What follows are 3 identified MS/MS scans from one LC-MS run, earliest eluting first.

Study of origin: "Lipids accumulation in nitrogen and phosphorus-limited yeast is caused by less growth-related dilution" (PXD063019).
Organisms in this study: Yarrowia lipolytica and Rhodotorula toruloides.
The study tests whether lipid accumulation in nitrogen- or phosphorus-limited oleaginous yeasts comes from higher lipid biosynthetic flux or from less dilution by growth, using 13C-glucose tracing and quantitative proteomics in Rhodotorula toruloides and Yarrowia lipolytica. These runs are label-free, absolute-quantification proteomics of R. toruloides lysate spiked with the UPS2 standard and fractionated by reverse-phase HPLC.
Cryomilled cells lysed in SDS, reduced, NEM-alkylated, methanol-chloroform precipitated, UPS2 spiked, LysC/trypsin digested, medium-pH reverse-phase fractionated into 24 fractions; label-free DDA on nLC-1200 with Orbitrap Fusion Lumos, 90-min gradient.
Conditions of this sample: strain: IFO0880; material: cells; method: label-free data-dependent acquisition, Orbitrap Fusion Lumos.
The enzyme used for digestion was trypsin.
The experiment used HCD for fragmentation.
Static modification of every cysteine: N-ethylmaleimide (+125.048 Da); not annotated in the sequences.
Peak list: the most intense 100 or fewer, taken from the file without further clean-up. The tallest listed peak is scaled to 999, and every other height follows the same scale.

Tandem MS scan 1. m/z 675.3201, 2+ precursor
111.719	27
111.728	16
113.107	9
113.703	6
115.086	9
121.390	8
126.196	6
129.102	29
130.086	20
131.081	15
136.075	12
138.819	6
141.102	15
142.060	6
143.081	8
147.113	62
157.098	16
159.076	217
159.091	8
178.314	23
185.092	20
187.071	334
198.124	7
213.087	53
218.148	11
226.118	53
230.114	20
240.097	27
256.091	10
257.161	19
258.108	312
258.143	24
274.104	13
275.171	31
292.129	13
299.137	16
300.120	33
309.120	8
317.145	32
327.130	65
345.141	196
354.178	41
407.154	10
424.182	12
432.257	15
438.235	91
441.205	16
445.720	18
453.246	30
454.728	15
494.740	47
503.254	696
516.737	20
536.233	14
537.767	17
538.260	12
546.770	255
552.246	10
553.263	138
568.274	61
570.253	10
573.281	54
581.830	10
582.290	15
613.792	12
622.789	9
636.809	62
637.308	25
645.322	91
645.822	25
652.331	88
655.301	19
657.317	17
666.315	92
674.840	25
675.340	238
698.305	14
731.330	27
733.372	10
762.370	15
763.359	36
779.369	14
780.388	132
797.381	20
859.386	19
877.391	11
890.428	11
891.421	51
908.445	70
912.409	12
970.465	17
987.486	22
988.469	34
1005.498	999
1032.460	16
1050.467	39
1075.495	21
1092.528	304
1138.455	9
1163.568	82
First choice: DAASPQQVDYQK (prob. 0.99)
Chemical formula: C57H88N16O22
Measured neutral mass: 1348.626 Da
Peak annotations:
int AA-CO 115.09
y1-H2O+ 129.10
y1-NH3+ 130.09
imm(Y) 136.08
int AA 143.08
y1+ 147.11
int SP-CO 157.10
a2+ 159.08
int SP 185.09
b2+ 187.07
int PQ-CO 198.12
int PQ 226.12
a3+ 230.11
b3-H2O+ 240.10
y2-H2O+ 257.16
b3+ 258.11
y2-NH3+ 258.14
y2+ 275.17
int YQ 292.13
a4+ 317.15
b4-H2O+ 327.13
b4+ 345.14
int PQQ 354.18
int DYQ 407.15
b5-H2O+ 424.18
y3+ 438.24
y7-H2O++ 445.72
int PQQV 453.25
y7++ 454.73
y8-NH3++ 494.74
y8++ 503.25
y4-NH3+ 536.23
y9-H2O++ 537.77
y9-NH3++ 538.26
y9++ 546.77
b6-H2O+ 552.25
y4+ 553.26
int PQQVD 568.27
b6+ 570.25
y10-H2O++ 573.28
y10++ 582.29
y5+ 652.33
precursor-H2O++ 666.32
b7+ 698.31
y6-H2O+ 762.37
y6-NH3+ 763.36
b8-H2O+ 779.37
y6+ 780.39
b8+ 797.38
y7-H2O+ 890.43
y7-NH3+ 891.42
y7+ 908.45
b9+ 912.41
y8-H2O+ 987.49
y8-NH3+ 988.47
y8+ 1005.50
y9-NH3+ 1075.50
y9+ 1092.53
y10+ 1163.57

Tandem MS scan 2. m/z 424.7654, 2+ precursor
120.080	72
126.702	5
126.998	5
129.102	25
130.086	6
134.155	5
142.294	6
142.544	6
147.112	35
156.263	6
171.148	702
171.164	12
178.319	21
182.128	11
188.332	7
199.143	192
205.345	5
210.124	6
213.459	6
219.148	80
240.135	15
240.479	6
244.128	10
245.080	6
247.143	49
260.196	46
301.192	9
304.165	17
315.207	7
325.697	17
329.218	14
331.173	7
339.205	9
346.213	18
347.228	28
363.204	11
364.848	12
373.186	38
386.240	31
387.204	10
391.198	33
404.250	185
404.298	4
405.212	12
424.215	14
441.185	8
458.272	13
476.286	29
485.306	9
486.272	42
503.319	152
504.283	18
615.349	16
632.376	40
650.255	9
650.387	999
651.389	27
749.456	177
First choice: VVFVGSLK (prob. 0.99)
Chemical formula: C41H69N9O10
Measured neutral mass: 847.516 Da
Peak annotations:
imm(F) 120.08
y1-H2O+ 129.10
y1-NH3+ 130.09
y1+ 147.11
a2+ 171.15
b2+ 199.14
int VF-CO 219.15
int VGS 244.13
int VF 247.14
y2+ 260.20
int FVG 304.17
y6++ 325.70
y3-H2O+ 329.22
b3+ 346.21
y3+ 347.23
y4-H2O+ 386.24
int FVGS 391.20
y4+ 404.25
y5-H2O+ 485.31
y5+ 503.32
y6-H2O+ 632.38
y6+ 650.39
y6+ iso1 651.39
y7+ 749.46

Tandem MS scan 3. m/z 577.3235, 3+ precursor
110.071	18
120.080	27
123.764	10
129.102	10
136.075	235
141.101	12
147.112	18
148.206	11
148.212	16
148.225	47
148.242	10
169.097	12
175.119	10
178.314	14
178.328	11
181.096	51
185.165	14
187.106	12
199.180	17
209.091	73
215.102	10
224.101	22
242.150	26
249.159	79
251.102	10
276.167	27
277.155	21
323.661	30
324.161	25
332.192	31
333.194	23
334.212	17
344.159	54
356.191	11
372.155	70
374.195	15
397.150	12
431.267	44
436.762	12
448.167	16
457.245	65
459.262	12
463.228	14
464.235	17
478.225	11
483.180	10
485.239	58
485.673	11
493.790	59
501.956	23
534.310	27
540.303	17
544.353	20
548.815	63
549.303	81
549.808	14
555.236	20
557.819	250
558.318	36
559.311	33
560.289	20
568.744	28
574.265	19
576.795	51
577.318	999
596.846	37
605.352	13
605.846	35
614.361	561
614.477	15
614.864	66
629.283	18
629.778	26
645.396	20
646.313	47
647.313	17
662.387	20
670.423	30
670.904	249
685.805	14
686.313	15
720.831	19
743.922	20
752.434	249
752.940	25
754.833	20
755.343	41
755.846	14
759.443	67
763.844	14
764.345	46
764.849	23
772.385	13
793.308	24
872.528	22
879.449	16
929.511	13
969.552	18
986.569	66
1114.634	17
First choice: EPYLLQNLNTLRQK (prob. 0.99)
Chemical formula: C77H128N22O23
Measured neutral mass: 1728.949 Da
Peak annotations:
y1-H2O+ 129.10
imm(Y) 136.08
y1+ 147.11
b2-H2O+ 209.09
int LQ 242.15
int YL-CO 249.16
int YL 277.16
int LQN 356.19
b3-H2O+ 372.16
y3+ 431.27
y7++ 436.76
b4-H2O+ 485.24
y8++ 493.79
y12+++ 501.96
y13+++ 534.31
y4+ 544.35
y9-H2O++ 548.82
y9-NH3++ 549.30
y9-NH3++ iso1 549.81
y9++ 557.82
y9++ iso1 558.32
y10-H2O++ 605.35
y10-NH3++ 605.85
y10++ 614.36
y10++ iso1 614.86
y5+ 645.40
y11-NH3++ 662.39
y11++ 670.90
y12-NH3++ 743.92
y12++ 752.43
y12++ iso1 752.94
y6+ 759.44
y7+ 872.53
y8-NH3+ 969.55
y8+ 986.57
y9+ 1114.63